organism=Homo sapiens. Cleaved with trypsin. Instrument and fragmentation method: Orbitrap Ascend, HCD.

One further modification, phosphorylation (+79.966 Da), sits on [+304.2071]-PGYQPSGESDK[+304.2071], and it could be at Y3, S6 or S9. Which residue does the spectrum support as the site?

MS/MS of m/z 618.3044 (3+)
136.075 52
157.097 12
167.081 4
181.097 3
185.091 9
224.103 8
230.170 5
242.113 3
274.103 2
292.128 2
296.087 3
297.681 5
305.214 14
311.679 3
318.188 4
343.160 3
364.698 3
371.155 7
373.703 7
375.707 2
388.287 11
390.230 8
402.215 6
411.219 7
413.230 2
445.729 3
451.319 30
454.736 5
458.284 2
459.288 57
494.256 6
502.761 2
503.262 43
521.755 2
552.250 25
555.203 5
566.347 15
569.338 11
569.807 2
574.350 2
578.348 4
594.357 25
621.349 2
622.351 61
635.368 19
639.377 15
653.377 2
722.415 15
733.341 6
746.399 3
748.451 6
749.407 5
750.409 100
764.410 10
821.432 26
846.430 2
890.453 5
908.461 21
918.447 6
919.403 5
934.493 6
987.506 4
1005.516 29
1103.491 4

What is seen for y3 at 733.341, y5 at 919.403 and b6 at 934.493 fits S9 and does not fit S6. y7²⁺ at 552.250, b3 at 622.351 and b4 at 750.409 can be matched with the modification on S9, but not with it on Y3. The modification resides on S9; written in full, [+304.2071]-PGYQPSGES[+79.9663]DK[+304.2071].

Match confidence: confident, 99%
Fragment matches: y1 at 451.319; y2 at 566.347; y3 at 733.341; y5 at 919.403; y7 at 1103.491; y7²⁺ at 552.250; b2 at 459.288; b3 at 622.351; b4 at 750.409; b6 at 934.493; y3-H3PO4 at 635.368; y3-H3PO4²⁺ at 318.188; y4-H3PO4 at 764.410; y5-H3PO4 at 821.432; y5-H3PO4²⁺ at 411.219; y6-H3PO4 at 908.461; y6-H3PO4²⁺ at 454.736; y7-H3PO4 at 1005.516; y7-H3PO4²⁺ at 503.262; a3 at 594.357; a4 at 722.415; internal-PS-CO at 157.097; internal-PS-H2O at 167.081; internal-PS at 185.091; internal-PSG-H2O at 224.103; internal-PSG at 242.113; internal-SGE at 274.103; internal-YQ at 292.128; internal-PSGE at 371.155; imm. Y at 136.075; whole tag at 305.214